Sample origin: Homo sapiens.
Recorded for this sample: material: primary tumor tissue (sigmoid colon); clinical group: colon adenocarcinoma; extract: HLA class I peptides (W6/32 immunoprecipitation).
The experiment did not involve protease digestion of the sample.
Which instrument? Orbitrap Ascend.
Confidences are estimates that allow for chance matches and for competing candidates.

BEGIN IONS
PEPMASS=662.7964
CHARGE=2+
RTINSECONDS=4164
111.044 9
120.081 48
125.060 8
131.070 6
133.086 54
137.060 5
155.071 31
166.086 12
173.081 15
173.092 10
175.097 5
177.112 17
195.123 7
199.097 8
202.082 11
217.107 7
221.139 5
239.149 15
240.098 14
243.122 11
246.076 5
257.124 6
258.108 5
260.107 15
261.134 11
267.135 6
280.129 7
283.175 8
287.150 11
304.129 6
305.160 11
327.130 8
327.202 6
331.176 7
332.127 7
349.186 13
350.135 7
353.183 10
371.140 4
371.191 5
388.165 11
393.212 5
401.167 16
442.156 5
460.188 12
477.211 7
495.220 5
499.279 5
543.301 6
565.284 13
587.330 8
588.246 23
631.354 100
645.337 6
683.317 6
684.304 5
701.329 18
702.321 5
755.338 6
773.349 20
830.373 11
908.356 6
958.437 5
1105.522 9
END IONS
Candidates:
  AEMQQIEQSNF (prob. 99%)
Modifications: none; Mass error: +1.3 ppm; Source protein: Peroxisomal targeting signal 1 receptor (PEX5, P50542); Organism: Homo sapiens; Observed mass: 1323.578 Da
Annotation: y1 (166.09); y2 (280.13); y4 (495.22); b3 (332.13); b4 (460.19); b5 (588.25); b6 (701.33); b7 (830.37); b8 (958.44); y3-NH3 (350.14); y4-H2O (477.21); b6-H2O (683.32); b6-NH3 (684.30); a2 (173.09); a3 (304.13); int QIE-H2O (353.18); int QIE (371.19); int MQQ (388.17); F immonium (120.08)